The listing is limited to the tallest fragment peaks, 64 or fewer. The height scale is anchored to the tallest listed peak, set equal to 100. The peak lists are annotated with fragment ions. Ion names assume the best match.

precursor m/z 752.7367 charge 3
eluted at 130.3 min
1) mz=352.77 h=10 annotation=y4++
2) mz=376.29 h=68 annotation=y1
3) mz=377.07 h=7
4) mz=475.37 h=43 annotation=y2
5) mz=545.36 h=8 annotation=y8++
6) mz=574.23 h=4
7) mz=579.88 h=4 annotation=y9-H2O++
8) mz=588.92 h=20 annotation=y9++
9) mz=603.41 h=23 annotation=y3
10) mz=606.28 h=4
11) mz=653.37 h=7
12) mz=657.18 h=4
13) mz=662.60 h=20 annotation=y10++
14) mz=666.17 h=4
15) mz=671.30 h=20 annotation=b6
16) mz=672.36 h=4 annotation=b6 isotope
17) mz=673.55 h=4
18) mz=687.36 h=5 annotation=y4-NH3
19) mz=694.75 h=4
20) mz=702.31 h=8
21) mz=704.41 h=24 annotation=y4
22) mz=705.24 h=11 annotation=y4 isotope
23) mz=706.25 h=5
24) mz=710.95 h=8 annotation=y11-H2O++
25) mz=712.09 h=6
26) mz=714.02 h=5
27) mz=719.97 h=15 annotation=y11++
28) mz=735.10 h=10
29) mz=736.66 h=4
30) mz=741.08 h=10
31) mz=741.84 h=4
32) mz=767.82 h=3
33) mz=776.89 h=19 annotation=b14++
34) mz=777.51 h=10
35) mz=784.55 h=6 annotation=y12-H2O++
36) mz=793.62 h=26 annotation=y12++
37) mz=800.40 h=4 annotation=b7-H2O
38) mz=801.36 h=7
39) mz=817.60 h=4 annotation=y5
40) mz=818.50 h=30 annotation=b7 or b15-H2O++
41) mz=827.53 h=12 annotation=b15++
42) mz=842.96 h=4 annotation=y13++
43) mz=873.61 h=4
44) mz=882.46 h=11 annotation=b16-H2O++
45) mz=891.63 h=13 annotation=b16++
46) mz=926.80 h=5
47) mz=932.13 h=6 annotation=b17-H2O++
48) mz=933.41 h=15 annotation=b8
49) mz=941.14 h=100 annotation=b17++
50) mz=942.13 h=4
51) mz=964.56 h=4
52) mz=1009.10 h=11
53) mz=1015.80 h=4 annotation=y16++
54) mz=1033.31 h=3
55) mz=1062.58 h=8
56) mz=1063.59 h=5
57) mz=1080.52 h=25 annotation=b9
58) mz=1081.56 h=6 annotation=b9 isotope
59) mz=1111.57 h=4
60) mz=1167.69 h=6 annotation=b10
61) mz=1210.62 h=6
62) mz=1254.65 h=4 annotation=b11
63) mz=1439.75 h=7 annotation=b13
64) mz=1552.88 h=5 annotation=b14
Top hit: LLSEEVFDFSSGQITQVK[+229.1629]
Assignment confidence: 99%
Mods: a TMT 6/10/11-plex tag on K18
Formula: C99[13C]4H163N22[15N]O33
Calculated monoisotopic mass: 2255.1888 Da
Intensity explained: 78%
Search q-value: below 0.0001
Protein: Exportin-1 (XPO1, O14980)
Location: 173-190
Protein's organism: Homo sapiens

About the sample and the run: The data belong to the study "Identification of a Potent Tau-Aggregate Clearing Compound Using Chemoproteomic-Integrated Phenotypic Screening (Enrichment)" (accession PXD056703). organism=Homo sapiens. Conditions of this sample: strain: SH-SY5Y; material: cell lysate; extract: streptavidin enrichment of probe-labelled proteins. The proteins had been digested by trypsin. Mass spectrometer Orbitrap Fusion Lumos, fragmentation CID. The fragment scans are low resolution (about ±0.5 m/z).